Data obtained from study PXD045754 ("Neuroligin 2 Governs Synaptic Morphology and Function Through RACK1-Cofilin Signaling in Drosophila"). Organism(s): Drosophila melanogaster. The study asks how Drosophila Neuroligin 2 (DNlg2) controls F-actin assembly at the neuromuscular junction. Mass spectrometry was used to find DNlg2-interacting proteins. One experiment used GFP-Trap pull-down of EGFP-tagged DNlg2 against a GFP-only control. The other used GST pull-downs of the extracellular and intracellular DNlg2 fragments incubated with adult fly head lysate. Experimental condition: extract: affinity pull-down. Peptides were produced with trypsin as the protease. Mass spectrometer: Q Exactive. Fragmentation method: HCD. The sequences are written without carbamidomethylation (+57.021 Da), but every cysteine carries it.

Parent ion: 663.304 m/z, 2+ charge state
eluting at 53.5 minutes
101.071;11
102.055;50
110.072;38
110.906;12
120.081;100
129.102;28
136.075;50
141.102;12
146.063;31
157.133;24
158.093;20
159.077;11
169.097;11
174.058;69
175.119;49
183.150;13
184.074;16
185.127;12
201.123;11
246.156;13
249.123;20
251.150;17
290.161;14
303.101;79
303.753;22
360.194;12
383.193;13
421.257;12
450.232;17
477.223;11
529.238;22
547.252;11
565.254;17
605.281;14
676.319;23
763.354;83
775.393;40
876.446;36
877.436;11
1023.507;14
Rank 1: (ac)-MEFLSAQCAAR
Confidence: 0.99
Not ruled out: none in contention
PTMs: acetylation on the N-terminus
Formula: C55H88N16O18S2
Matched intensity: 58%
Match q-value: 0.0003
Protein: GH11762p (Dmel\CG9512, Q9VY05)
Taxon: Drosophila melanogaster
Precursor neutral mass: 1324.593 Da
Assignments:
mz,ion
101.071,imm. Q
102.055,imm. E
120.081,imm. F
146.063,a1
158.093,y1-NH3
159.077,SA internal
174.058,b1
175.119,y1
201.123,LS internal
246.156,y2
303.101,b2
477.223,y4
605.281,y5
676.319,y6
763.354,y7
876.446,y8
1023.507,y9